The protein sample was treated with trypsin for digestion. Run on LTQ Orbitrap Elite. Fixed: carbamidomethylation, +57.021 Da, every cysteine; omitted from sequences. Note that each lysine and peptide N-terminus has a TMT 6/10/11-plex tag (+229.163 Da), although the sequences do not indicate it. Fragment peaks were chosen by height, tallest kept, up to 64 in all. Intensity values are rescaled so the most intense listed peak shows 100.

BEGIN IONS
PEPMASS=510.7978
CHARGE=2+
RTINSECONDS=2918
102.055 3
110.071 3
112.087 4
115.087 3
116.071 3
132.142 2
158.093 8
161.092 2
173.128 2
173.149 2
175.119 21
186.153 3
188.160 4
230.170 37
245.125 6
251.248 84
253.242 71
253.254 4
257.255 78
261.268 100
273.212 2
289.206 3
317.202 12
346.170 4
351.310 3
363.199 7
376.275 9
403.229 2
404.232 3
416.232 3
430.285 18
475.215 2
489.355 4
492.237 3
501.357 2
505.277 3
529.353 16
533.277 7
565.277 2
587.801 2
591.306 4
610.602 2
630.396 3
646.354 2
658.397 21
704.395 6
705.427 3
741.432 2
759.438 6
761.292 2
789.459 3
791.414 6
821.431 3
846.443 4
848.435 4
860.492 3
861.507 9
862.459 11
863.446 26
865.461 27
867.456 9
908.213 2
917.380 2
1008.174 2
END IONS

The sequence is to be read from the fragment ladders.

The 2+ precursor ion, m/z 510.7978, has neutral mass 1019.581 Da.

In the y series, reading runs from the C-terminus and begins at water plus a proton (19.018):
y1 175.119: +156.101 = R
y3 363.199: +188.080 = maybe G + M, or S + T; order not shown
y4 492.237: +129.038 = E
y5 591.306: +99.069 = V
y6 704.395: +113.089 = L/I
Remainder from the last y ion to MH+: 316.19 = S with the terminal +229.16

b ladder, starting at 1.007 for a proton, read from the N-terminus:
b1 317.202: +316.195 = S with the terminal +229.16
b2 430.285: +113.083 = L/I
b3 529.353: +99.068 = V
b4 658.397: +129.044 = E
b5 759.438: +101.041 = T
Gap between the last b ion and the whole peptide (MH+, less water): 243.14 = maybe R + S; order not shown

b 759.438 plus y 175.119 differs from the neutral mass plus two protons by 87.04 = S

The peptide in the match is SIVETSR, at 1019.581 Da by calculation. The masses do not tell L from I, so that choice is not read from the ladders.

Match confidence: 0.99
Identified fragments: 175.12 is y1, 363.20 is y3, 492.24 is y4, 591.31 is y5, 704.40 is y6, 317.20 is b1, 430.29 is b2, 529.35 is b3, 658.40 is b4, 759.44 is b5, 158.09 is y1-NH3, 245.13 is y2-NH3, 346.17 is y3-NH3, 475.22 is y4-NH3, 741.43 is b5-H2O, 289.21 is a1, 501.36 is a3, 102.06 is imm(E), 112.09 is imm(R-NH3), 230.17 is tag ion